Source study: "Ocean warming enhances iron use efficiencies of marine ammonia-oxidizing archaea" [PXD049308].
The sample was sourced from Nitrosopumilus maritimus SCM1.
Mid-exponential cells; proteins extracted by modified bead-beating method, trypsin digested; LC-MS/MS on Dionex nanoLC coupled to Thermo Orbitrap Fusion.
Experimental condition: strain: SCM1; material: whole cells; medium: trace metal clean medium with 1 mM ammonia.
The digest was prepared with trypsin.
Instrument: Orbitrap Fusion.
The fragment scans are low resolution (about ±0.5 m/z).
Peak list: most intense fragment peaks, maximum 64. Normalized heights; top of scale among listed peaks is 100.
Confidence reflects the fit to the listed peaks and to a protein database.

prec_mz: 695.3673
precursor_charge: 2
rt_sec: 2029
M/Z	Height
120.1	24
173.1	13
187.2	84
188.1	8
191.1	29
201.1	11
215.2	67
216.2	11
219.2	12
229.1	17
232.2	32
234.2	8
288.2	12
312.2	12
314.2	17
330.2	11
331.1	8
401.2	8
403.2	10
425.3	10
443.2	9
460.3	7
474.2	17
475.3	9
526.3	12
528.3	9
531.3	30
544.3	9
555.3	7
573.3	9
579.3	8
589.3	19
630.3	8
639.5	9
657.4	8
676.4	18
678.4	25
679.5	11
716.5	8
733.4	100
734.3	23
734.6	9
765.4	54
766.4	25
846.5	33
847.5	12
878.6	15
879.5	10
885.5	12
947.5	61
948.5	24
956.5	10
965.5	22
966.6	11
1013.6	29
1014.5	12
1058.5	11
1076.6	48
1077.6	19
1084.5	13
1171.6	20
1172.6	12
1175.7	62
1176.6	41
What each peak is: [(187.2, "a2"), (215.2, "b2"), (232.2, "y2"), (314.2, "b3"), (330.2, "y3-NH3"), (425.3, "b4-H2O"), (443.2, "b4 or y4-NH3"), (460.3, "y4"), (474.2, "y9++"), (526.3, "b5-H2O"), (544.3, "b5"), (589.3, "y5"), (639.5, "b6-H2O"), (657.4, "b6"), (676.4, "y6"), (733.4, "y7"), (734.3, "y7 isotope"), (846.5, "y8"), (847.5, "y8 isotope"), (947.5, "y9"), (948.5, "y9 isotope"), (1058.5, "y10-H2O"), (1076.6, "y10"), (1077.6, "y10 isotope"), (1175.7, "y11"), (1176.6, "y11 isotope")]
Leading candidate: TIVETLGSELDGR (near certain, 99%)
Modifications: none
Error: +3.8 ppm
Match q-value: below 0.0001
Protein: Uncharacterized protein (Nmar_1305, A9A2G2)
Protein positions: 75-87
Taxon: Nitrosopumilus maritimus
Stretches of unproven order: T1-I2, L10-D11, G12-R13